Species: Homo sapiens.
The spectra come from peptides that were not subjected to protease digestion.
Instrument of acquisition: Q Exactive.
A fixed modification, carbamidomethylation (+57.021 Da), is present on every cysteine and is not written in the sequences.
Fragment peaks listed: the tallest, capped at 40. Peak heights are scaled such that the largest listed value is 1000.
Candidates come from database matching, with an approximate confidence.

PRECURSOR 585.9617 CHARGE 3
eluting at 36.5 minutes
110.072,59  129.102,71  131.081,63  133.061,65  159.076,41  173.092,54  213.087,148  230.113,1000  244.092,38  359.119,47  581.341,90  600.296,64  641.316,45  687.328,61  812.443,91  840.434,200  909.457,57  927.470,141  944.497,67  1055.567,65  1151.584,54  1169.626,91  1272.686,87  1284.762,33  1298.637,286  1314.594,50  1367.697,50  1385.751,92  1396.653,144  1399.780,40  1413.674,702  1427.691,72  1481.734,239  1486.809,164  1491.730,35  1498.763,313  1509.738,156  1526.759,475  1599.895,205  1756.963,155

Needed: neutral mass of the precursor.
Result 1754.863 Da; calc: (m/z − 1.00728) × 3.

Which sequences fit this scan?
VPRIDCVSKNEDIPN
How sure: 0.99
Also possible: nothing close

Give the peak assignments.
y2 = 230.11 | b12 = 1413.67 | b13 = 1526.76 | a13 = 1498.76 | b11 = 1298.64 | b7 = 840.43 | b13-NH3 = 1509.74 | y2-NH3 = 213.09 | b12-NH3 = 1396.65 | b8 = 927.47 | a7 = 812.44 | b5 = 581.34 | y1 = 133.06 | b9 = 1055.57 | b8-H2O = 909.46 | b10-H2O = 1151.58 | NED internal = 359.12 | b11-NH3 2+ = 641.32 | NE internal = 244.09

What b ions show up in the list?
b5, b7, b8, b9, b11, b12 and b13.

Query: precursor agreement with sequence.
Calculated m/z: 585.9613; error: +0.6 ppm.

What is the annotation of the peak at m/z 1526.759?
The peak at m/z 1526.759 is assigned to b13, which represents the first 13 residues (VPRIDCVSKNEDI), charge 1+.

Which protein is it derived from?
Sodium/potassium-transporting ATPase subunit beta-3 (ATP1B3, P54709), residues 186 to 200.